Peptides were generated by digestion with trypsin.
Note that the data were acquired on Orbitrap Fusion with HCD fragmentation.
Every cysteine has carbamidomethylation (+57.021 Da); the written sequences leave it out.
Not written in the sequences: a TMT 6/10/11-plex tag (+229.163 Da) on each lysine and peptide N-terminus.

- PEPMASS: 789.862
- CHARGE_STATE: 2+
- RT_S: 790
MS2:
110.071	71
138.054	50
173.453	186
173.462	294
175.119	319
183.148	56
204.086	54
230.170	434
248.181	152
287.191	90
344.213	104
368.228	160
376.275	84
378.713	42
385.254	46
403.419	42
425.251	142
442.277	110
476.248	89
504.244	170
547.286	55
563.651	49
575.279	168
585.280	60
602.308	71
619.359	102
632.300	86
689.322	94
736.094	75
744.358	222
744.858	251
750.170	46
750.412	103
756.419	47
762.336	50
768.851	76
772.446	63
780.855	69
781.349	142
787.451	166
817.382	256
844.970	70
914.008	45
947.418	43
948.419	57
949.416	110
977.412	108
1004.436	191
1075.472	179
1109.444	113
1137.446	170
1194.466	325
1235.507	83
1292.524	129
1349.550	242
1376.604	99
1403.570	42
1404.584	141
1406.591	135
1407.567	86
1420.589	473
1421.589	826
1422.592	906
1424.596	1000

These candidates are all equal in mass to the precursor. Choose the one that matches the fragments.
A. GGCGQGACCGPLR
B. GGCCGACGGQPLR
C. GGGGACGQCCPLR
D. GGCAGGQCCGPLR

D.

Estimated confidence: 99%
Assigned peaks:
| m/z | ion |
|---|---|
| 175.119 | y1+ |
| 385.254 | y3+ |
| 442.277 | y4+ |
| 602.308 | y5+ |
| 762.336 | y6+ |
| 947.418 | y8+ |
| 1004.436 | y9+ |
| 1075.472 | y10+ |
| 1235.507 | y11+ |
| 1292.524 | y12+ |
| 287.191 | b1+ |
| 344.213 | b2+ |
| 504.244 | b3+ |
| 575.279 | b4+ |
| 632.300 | b5+ |
| 689.322 | b6+ |
| 817.382 | b7+ |
| 977.412 | b8+ |
| 1137.446 | b9+ |
| 1194.466 | b10+ |
| 368.228 | y3-NH3+ |
| 425.251 | y4-NH3+ |
| 585.280 | y5-NH3+ |
| 476.248 | a3+ |
| 547.286 | a4+ |
| 949.416 | a8+ |
| 1109.444 | a9+ |
| 780.855 | precursor-H2O++ |
| 781.349 | precursor-NH3++ |
| 230.170 | whole tag |